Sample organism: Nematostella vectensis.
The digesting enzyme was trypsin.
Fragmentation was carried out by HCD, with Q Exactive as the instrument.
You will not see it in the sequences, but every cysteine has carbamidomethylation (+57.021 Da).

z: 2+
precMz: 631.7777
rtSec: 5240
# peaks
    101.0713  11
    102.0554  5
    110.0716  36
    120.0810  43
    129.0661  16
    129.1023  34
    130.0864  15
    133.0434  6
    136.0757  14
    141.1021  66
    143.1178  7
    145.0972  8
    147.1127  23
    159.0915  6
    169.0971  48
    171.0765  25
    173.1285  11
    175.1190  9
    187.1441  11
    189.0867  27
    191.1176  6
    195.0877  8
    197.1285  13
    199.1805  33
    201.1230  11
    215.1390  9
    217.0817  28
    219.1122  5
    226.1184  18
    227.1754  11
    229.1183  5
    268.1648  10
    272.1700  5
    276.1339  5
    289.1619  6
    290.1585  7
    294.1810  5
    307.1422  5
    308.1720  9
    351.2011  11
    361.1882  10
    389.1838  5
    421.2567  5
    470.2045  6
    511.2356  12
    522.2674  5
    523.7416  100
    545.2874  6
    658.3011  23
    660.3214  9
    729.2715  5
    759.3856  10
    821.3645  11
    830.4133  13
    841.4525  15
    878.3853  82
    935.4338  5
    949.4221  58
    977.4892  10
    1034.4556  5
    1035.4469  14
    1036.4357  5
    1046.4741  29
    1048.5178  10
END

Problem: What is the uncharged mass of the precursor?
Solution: 1261.541 Da, obtained as 2 × (m/z − 1.00728).

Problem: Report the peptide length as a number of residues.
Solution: 11 residues.

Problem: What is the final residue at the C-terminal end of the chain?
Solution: Residue: lysine (K).

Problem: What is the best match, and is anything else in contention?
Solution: TDPAGYFCGFK
Confidence in the match: 99%

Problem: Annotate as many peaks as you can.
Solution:
  523.74 y9^2
  878.39 y7
  141.10 int. PA-CO
  949.42 y8
  169.10 int. PA
  120.08 imm(F)
  129.10 y1-H2O
  1046.47 y9
  217.08 b2
  189.09 a2
  658.30 y5
  147.11 y1
  226.12 int. PAG
  129.07 int. AG
  130.09 y1-NH3
  136.08 imm(Y)
  511.24 y4
  351.20 y3
  821.36 y6
  101.07 int. AG-CO
  133.04 imm(C(cam))
  294.18 y2
  389.18 int. PAGY

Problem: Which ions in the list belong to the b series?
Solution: b2.

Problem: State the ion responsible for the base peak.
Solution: The ion observed at m/z 523.7416 is y9^2. It represents the last 9 residues (PAGYFCGFK), charge 2+.

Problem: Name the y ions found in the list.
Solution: y1, y2, y3, y4, y5, y6, y7, y8 and y9.

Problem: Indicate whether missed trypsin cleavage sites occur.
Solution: Missed cleavages: none.